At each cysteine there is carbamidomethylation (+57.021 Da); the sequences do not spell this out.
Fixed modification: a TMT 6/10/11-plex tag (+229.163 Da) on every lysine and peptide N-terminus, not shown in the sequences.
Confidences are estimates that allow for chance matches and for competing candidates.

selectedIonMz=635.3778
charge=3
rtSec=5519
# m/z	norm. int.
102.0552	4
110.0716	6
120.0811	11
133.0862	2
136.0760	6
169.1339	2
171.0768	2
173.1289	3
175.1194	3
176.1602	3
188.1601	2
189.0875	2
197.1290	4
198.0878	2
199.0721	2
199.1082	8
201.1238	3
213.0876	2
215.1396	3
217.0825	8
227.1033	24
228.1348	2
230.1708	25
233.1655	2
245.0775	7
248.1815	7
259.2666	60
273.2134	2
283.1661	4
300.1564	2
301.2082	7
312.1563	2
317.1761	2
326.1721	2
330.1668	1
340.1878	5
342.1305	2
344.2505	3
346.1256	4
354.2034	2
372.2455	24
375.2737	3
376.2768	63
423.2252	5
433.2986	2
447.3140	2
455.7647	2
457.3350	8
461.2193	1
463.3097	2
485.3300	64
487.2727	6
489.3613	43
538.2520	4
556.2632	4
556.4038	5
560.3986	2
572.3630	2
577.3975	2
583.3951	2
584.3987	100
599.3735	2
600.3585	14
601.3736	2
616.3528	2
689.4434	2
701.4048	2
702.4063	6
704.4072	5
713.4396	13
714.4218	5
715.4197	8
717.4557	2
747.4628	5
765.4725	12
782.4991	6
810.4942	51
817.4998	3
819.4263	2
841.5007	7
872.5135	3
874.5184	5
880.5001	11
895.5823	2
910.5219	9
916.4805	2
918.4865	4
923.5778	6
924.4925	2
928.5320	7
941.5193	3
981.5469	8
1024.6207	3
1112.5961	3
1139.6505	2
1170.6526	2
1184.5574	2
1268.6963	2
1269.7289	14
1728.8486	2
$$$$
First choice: AAIVPELTDEFIK
Reliability: very strong
PTMs: only the fixed ones
Chemical formula: C83[13C]8H148N16[15N]2O25
Error: +2.3 ppm
Intensity explained: 66%
Bond coverage: 11 of 12
From protein: ATP synthase subunit delta (atpH, P37811)
Residues: 86-98
Taxon: Bacillus subtilis
Residues the ladder does not order: P5-E6
Fragment matches: immonium E = 102.0552, immonium F = 120.0811, int(VP-CO) = 169.1339, int(TD-CO) = 189.0875, int(VP) = 197.1290, int(TD-H2O) = 199.0721, int(PE-CO) = 199.1082, int(LT) = 215.1396, int(TD) = 217.0825, int(PE) = 227.1033, whole tag = 230.1708, int(DE) = 245.0775, a1 = 273.2134, b1 = 301.2082, int(LTD-H2O) = 312.1563, int(VPE) = 326.1721, int(LTD) = 330.1668, int(PEL) = 340.1878, a2 = 344.2505, int(TDE) = 346.1256, b2 = 372.2455, y1 = 376.2768, a3 = 457.3350, b3 = 485.3300, y2 = 489.3613, int(PELTD) = 556.2632, a4 = 556.4038, b4 = 584.3987, y4-H2O = 747.4628, y4 = 765.4725, a6 = 782.4991, b6 = 810.4942, y5 = 880.5001, a7 = 895.5823, b7 = 923.5778, y6 = 981.5469, b8 = 1024.6207, b9 = 1139.6505, b10 = 1268.6963

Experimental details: Species sampled: Bacillus subtilis PY79. Spores lysed in 8 M urea, reduced with TCEP, alkylated with chloroacetamide, digested with LysC and trypsin, C18 desalted, TMT10plex labelled, high-pH reversed-phase fractionated into 8 fractions; nano-UPLC C18 with Orbitrap Fusion Lumos HCD data-dependent acquisition. The sample: strain: PY79; material: mature spores; extract: high pH reversed-phase peptide fraction; fraction: 4. The digest was prepared with trypsin.